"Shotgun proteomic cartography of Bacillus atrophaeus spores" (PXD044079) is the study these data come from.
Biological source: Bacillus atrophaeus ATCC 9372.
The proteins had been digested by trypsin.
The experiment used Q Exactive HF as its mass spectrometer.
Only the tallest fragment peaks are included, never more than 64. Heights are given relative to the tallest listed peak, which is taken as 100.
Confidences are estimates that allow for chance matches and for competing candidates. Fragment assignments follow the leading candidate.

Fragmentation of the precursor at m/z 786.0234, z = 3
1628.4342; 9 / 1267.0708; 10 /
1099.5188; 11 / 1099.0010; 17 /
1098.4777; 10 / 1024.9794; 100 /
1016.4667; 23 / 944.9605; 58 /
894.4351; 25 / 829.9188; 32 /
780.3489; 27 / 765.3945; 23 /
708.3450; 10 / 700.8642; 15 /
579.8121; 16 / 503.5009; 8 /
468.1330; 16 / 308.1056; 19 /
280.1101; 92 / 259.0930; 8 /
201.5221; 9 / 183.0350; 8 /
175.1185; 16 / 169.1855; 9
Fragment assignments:
m/z 175.1185: y1+ +R
m/z 579.8121: y9++
m/z 765.3945: y12++ +ELE
m/z 829.9188: y13++ +E
m/z 894.4351: y14++ +E
m/z 944.9605: y15++ +T
m/z 1024.9794: y16++ +C[Carbamidomethyl]
m/z 308.1056: b2+ +C[Carbamidomethyl]F
m/z 468.1330: b3+ +C[Carbamidomethyl]
m/z 1016.4667: y16-NH3++
m/z 280.1101: a2+
m/z 780.3489: p-NH3+++
m/z 259.0930: int. EE
Leading candidate: C[Carbamidomethyl]FC[Carbamidomethyl]TEEELEKEREEQIAR
Match probability: 90%
Share of listed intensity explained: 80%
Backbone bonds with an ion: 7 of 17
Source protein: Glutamate--tRNA ligase (gltX, A0ABN3ZL38)
Protein positions: 108-125
Protein's organism: Bacillus atrophaeus
Precursor neutral mass: 2355.048 Da